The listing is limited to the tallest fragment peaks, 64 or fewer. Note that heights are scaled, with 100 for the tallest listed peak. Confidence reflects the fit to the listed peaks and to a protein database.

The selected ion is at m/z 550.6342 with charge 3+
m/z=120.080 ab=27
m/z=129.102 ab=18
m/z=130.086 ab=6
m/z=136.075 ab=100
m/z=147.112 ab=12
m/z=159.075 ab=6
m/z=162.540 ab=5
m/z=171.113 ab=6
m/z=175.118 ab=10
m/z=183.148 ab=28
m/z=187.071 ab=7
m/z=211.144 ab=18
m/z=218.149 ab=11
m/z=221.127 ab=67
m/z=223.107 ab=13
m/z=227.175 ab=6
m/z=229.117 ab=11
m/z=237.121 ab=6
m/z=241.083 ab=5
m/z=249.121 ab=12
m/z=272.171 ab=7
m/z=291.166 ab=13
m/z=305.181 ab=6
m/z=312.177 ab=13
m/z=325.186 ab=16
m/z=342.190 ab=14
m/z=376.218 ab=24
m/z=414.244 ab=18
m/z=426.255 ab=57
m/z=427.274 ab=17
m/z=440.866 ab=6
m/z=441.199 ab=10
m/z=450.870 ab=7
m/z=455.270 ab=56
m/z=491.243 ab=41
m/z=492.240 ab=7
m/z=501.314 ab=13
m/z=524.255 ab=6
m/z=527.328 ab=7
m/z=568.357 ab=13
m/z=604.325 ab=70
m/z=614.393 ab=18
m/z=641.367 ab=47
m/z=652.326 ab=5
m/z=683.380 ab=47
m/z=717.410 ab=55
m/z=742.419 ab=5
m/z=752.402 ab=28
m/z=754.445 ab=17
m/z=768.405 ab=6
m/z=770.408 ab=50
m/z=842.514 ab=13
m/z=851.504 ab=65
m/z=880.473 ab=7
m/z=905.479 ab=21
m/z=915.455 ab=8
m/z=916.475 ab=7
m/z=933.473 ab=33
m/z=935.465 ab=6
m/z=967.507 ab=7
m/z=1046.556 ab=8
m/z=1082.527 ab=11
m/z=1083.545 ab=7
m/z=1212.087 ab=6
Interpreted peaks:
y1-H2O	129.102
y1-NH3	130.086
imm(Y)	136.075
y1	147.112
int AS	159.075
int DA	187.071
y2	218.149
int IL	227.175
int LD	229.117
y5-H2O 2+	237.121
y3	305.181
b3	342.190
y4	376.218
a4	427.274
b4	455.270
y5	491.243
b5	568.357
y6	604.325
b6	683.380
y7	717.410
a7	742.419
b7	770.408
y8	880.473
a8	905.479
b8-H2O	915.455
b8	933.473
y9	967.507
b9	1046.556
y10	1082.527
Top hit: RANILDSYLLDASAK
Assignment confidence: secure, 99%
Mods: none
Bond coverage: 12 of 14
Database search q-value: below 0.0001
Protein's organism: Caenorhabditis elegans
Measured neutral mass: 1648.881 Da
Order taken from the database: R1-N3

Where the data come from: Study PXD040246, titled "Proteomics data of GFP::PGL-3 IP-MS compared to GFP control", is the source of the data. Source species: Caenorhabditis elegans. Sample conditions: material: embryos; treatment: heat stress (26 °C); extract: GFP-Trap immunoprecipitation. The proteins underwent trypsin digestion. Acquisition: HCD on Orbitrap Exploris 480.